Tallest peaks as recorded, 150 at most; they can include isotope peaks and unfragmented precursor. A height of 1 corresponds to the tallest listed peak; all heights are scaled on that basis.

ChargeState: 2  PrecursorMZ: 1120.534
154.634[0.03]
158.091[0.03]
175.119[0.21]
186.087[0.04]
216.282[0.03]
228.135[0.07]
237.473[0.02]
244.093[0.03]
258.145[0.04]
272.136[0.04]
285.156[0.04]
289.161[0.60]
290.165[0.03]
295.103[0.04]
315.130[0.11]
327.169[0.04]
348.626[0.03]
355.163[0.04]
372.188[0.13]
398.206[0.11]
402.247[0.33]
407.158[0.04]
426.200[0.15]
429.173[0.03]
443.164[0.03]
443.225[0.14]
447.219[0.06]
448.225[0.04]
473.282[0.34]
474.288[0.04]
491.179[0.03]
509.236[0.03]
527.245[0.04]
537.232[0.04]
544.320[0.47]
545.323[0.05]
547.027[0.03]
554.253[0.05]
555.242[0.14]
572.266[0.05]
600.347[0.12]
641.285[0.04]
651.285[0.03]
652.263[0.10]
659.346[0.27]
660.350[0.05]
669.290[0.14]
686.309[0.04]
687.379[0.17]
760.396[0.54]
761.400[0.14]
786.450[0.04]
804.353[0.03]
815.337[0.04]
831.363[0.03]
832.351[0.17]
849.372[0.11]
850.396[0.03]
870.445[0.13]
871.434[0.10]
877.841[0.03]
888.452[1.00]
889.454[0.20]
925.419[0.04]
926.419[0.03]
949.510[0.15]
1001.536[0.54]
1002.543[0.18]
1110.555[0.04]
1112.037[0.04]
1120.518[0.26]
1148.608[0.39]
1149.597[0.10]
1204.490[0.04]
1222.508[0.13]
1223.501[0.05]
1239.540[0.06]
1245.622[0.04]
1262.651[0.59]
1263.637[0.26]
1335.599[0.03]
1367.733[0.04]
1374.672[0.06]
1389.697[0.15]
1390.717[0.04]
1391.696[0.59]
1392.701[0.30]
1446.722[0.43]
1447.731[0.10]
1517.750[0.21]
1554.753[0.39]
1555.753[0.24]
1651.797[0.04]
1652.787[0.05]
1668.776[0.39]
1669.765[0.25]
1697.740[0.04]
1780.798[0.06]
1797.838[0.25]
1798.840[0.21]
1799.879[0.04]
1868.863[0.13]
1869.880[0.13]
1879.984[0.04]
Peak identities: y1-NH3 = 158.091, y1 = 175.119, internal-NA = 186.087, internal-LN = 228.135, internal-EN = 244.093, b3 = 258.145, y2-NH3 = 272.136, internal-GLN = 285.156, y2 = 289.161, y2 isotope = 290.165, internal-NAE = 315.130, b4-NH3 = 355.163, b4 = 372.188, y3 = 402.247, internal-ENY = 407.158, b5-NH3 = 426.200, internal-NAEN = 429.173, b5 = 443.225, y4 = 473.282, y4 isotope = 474.288, y5 = 544.320, y5 isotope = 545.323, b6-H2O = 554.253, b6-NH3 = 555.242, b6 = 572.266, y6 = 659.346, y6 isotope = 660.350, b7-NH3 = 669.290, b7 = 686.309, y7 = 760.396, y7 isotope = 761.400, b8-H2O = 831.363, b8-NH3 = 832.351, b8 = 849.372, y8-H2O = 870.445, y8-NH3 = 871.434, y8 = 888.452, y8 isotope = 889.454, y9 = 1001.536, y9 isotope = 1002.543, y10 = 1148.608, b11-NH3 = 1222.508, y11-NH3 = 1245.622, y11 = 1262.651, y12-NH3 = 1374.672, y12 = 1391.696, y12 isotope = 1392.701, y13 = 1554.753, y13 isotope = 1555.753, y15-NH3 = 1780.798, y15 = 1797.838, y15 isotope = 1798.840, y16 = 1868.863, y16 isotope = 1869.880
Sequence: SGLNAENYENFIQTDAAINR [near certain, 99%]
Mods: none | Share of listed intensity explained: 71% | Protein: Periplasmic serine endoprotease DegP (degP, P0C0V1) | Protein positions: 214-233 | Protein's organism: Escherichia coli | Neutral mass: 2239.053 Da

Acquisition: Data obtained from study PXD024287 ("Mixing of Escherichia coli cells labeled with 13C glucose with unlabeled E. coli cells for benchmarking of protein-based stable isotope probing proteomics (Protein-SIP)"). In terms of species, the sample is from Escherichia coli. Recorded for this sample: strain: K-12; material: cell pellet; medium: M9 minimal medium with glucose. The proteins were cleaved with trypsin. Instrument: Q Exactive Plus; fragmentation: HCD.